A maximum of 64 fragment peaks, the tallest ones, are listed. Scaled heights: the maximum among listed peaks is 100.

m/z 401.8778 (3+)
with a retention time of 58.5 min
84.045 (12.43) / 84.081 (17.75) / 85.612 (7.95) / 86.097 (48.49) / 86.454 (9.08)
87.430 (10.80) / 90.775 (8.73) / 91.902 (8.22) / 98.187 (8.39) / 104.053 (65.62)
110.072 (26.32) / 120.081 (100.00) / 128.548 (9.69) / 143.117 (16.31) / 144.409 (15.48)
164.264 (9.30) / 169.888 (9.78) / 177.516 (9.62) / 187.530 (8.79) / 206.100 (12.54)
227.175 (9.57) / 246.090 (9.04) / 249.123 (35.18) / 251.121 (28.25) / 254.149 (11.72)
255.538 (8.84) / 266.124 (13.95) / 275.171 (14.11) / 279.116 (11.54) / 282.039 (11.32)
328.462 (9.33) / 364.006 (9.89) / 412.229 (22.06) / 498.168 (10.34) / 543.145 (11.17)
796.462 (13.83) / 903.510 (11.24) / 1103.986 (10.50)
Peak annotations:
mz,ion
275.171,y2 +QK
412.229,y3 +H
796.462,y7
279.116,b2 +MF
251.121,a2
266.124,HQ internal
84.045,imm. E-H2O
84.081,imm. K-NH3
86.097,imm. L/I
104.053,imm. M
110.072,imm. H
120.081,imm. F
First choice: MFEGLTLHQK
Assignment confidence: 90%
Modified residues: none; Formula: C54H86N14O15S; Monoisotopic mass: 1202.6118 Da; Matched intensity: 56%; Stretches of unproven order: M1-F2, G4-L7, Q9-K10

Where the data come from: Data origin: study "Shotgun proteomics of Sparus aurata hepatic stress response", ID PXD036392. Sample species: Sparus aurata. Proteins were digested with trypsin. Data were collected on Q Exactive.